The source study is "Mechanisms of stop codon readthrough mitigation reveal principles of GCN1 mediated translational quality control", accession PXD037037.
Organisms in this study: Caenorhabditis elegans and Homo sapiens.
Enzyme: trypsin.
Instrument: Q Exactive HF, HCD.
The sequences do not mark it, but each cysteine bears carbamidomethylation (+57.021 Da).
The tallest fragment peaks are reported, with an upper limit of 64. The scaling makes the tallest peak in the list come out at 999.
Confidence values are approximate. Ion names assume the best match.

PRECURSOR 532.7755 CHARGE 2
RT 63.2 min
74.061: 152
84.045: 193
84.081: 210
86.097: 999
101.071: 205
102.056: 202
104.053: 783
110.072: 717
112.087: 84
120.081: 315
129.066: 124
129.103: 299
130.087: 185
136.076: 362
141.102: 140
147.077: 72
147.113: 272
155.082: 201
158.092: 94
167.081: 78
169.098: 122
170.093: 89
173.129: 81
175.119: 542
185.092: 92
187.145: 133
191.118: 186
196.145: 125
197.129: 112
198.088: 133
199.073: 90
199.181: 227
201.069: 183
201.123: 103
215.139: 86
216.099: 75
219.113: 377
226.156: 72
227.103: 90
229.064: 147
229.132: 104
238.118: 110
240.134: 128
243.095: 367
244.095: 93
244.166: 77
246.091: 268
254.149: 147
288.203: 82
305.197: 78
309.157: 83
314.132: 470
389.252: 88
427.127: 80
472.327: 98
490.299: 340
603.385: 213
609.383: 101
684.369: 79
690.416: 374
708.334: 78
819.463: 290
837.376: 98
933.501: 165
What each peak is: [(175.119, "y1 +R"), (288.203, "y2 +L"), (389.252, "y3 +T"), (490.299, "y4 +T"), (603.385, "y5 +I"), (690.416, "y6 +S"), (819.463, "y7 +E"), (933.501, "y8 +N"), (246.091, "b2 +MN"), (158.092, "y1-NH3"), (229.064, "b2-NH3"), (74.061, "Imm-T"), (84.045, "Imm-E-H2O"), (86.097, "Imm-L/I"), (102.056, "Imm-E"), (104.053, "Imm-M"), (112.087, "Imm-R-NH3")]
ID: MNESITTLR
Certainty: high
Modifications: none
Calculated mass: 1063.5332 Da
Precursor mass error: +3.1 ppm
Protein: Intermediate filament protein ifb-2 (ifb-2, Q19286)
Protein positions: 296-304
Protein's organism: Caenorhabditis elegans
Observed mass: 1063.536 Da
Residues whose order the peaks leave open: none